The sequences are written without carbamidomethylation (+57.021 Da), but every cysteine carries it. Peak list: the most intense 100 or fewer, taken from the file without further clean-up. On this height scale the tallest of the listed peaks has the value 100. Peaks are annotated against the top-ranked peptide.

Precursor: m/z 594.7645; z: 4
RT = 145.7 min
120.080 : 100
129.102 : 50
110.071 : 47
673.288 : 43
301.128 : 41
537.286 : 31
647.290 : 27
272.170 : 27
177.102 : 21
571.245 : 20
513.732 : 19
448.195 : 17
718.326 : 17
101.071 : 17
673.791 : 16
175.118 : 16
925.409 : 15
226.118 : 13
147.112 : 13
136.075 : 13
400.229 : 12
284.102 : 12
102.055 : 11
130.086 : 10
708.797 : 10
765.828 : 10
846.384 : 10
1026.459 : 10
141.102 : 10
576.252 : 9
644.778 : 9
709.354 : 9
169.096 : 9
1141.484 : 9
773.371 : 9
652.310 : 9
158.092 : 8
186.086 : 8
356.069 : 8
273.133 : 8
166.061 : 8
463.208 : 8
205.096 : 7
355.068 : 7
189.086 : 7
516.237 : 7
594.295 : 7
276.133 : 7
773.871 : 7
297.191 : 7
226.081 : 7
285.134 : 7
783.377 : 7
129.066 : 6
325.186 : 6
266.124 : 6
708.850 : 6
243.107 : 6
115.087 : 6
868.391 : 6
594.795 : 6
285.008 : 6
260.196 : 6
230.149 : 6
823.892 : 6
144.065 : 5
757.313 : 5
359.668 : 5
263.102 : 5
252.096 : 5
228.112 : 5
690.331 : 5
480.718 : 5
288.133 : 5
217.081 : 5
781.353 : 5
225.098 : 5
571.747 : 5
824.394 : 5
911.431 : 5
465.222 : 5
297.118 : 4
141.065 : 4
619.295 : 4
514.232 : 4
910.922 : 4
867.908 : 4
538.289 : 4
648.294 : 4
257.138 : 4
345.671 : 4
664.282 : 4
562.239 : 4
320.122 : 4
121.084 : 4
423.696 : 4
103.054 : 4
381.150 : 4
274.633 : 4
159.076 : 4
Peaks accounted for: 175.118 (y1 +R), 272.170 (y2 +P), 400.229 (y3 +Q), 537.286 (y4 +H), 652.310 (y5 +D), 781.353 (y6 +E), 868.391 (y7 +S), 925.409 (y8 +G), 463.208 (y8^2+), 1026.459 (y9 +T), 513.732 (y9^2+), 1141.484 (y10 +D), 571.245 (y10^2+), 644.778 (y11^2+ +F), 673.288 (y12^2+ +G), 765.828 (y14^2+ +NA), 301.128 (b2 +YH), 448.195 (b3 +F), 576.252 (b4 +Q), 647.290 (b5 +A), 718.326 (b6 +A), 359.668 (b6^2+), 846.384 (b7 +Q), 423.696 (b7^2+), 480.718 (b8^2+ +N), 516.237 (b9^2+ +A), 158.092 (y1-NH3), 562.239 (y10-H2O^2+), 664.282 (y12-H2O^2+), 757.313 (y14-NH3^2+), 273.133 (a2), 619.295 (a5), 690.331 (a6), 129.066 (int(AG)), 141.065 (int(TG-H2O)), 159.076 (int(TG)), 177.102 (int(GF-CO)), 186.086 (int(NA)), 189.086 (int(DT-CO)), 205.096 (int(GF)), 217.081 (int(DT)), 226.118 (int(QP)), 243.107 (int(QN)), 257.138 (int(HF-CO)), 263.102 (int(FD)), 266.124 (int(HQ)), 276.133 (int(FQ)), 285.134 (int(HF)), 320.122 (int(GFD)), 381.150 (int(DHQ)), 101.071 (imm Q), 102.055 (imm E), 110.071 (imm H), 120.080 (imm F), 136.075 (imm Y), 121.084 (imm F isotope), 514.232 (y9^2+ isotope), 538.289 (y4 isotope), 571.747 (y10^2+ isotope), 648.294 (b5 isotope), 673.791 (y12^2+ isotope)
Call: YHFQAAQNAGFDTGSEDHQPR, 0.99
Mods: none
Monoisotopic mass: 2375.0315 Da
Mass error: -1.1 ppm
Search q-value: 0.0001
Observed mass: 2375.029 Da

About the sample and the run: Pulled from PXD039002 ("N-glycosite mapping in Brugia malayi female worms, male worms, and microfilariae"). Organism: Brugia malayi. Sample details: material: whole worms; time: adult male; treatment: PNGase F deglycosylation in 18O water; extract: total tryptic peptides (no enrichment). For digestion, trypsin was used. Instrument of acquisition: Q Exactive.